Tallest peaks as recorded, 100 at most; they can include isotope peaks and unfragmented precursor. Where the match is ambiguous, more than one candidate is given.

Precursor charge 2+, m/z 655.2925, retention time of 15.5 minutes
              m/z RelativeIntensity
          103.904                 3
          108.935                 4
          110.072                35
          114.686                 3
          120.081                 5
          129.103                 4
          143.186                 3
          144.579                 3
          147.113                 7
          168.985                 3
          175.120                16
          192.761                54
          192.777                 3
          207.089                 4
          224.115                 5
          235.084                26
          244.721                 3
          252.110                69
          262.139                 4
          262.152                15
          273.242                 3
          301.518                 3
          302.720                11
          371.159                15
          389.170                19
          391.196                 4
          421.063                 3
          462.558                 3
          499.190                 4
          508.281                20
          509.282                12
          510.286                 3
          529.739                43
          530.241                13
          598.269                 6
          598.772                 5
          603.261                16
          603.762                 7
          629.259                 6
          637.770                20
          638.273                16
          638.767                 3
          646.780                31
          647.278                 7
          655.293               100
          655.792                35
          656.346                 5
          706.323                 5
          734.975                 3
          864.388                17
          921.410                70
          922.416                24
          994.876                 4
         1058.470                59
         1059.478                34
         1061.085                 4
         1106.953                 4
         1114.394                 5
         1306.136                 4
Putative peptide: NHHGSAWEQ(deam)SR - 0.99
Modified residues: deamidation on Q9; Elemental formula: C54H76N20O19; Calculated mass: 1308.5596 Da; Precursor error: +8.3 ppm; Share of listed intensity explained: 71%; Protein: Filaggrin (FLG, P20930); Location: 320-330; Organism: Homo sapiens; Measured neutral mass: 1308.570 Da
Assigned peaks: 175.120 = y1; 262.152 = y2; 391.196 = y3; 706.323 = y5; 864.388 = y7; 921.410 = y8; 1058.470 = y9; 529.739 = y9(2+); 598.269 = y10(2+); 252.110 = b2; 389.170 = b3; 235.084 = b2-NH3; 371.159 = b3-H2O; 224.115 = a2; 646.780 = precursor-NH3(2+); 655.293 = precursor(2+); 110.072 = imm H; 530.241 = y9(2+)+i; 598.772 = y10(2+)+i; 647.278 = precursor-NH3(2+)+i; 655.792 = precursor(2+)+i; 922.416 = y8+i; 1059.478 = y9+i

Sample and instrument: Biological source: Homo sapiens. The digest was prepared with trypsin. Which fragmentation method? HCD.